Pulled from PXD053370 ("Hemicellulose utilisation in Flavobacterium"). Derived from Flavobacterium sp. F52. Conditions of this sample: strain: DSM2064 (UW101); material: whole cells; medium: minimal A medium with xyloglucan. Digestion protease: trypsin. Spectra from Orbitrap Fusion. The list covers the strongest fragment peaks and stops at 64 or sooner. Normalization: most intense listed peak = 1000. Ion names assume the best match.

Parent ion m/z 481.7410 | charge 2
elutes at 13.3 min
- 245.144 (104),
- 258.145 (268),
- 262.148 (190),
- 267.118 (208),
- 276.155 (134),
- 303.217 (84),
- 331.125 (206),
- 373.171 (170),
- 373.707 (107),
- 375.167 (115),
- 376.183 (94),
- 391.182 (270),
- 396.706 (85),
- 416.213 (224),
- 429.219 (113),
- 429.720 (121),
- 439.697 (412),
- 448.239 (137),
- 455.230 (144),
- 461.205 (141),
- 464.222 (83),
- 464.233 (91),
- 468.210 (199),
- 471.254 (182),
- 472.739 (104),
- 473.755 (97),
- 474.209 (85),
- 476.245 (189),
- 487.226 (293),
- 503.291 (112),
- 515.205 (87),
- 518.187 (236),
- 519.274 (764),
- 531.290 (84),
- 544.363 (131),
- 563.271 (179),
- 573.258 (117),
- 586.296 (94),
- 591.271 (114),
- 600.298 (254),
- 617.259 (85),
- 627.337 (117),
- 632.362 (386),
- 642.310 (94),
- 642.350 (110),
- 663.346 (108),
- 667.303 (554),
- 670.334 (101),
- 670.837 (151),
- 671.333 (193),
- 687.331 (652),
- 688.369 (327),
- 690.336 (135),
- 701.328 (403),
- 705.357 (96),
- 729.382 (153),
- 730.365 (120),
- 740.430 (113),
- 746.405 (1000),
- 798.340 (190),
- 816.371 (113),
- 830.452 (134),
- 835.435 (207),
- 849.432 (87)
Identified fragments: 276.155 (y2 +EK), 391.182 (y3 +D), 519.274 (y4 +K), 632.362 (y5 +I), 746.405 (y6 +N), 373.707 (y6^2), 331.125 (b3 +SEN), 687.331 (b6 +IKD), 816.371 (b7 +E), 258.145 (y2-H2O), 373.171 (y3-H2O), 729.382 (y6-NH3), 429.219 (y7-H2O^2), 472.739 (parent-H2O^2), 471.254 (int(NIKD)), 429.720 (y7-H2O^2 13C)
Potential peptides:
1. SENIKDEK, 0.99
Mods: none
Molecular formula: C39H67N11O17
Precursor error: -4.4 ppm
Share of listed intensity explained: 38%
Cleavages seen: 6 of 7
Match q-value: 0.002
Source protein: tRNA--hydroxylase (NU08_1144, A0A444W3Z5)
Peptide ends: one end was not made by the enzyme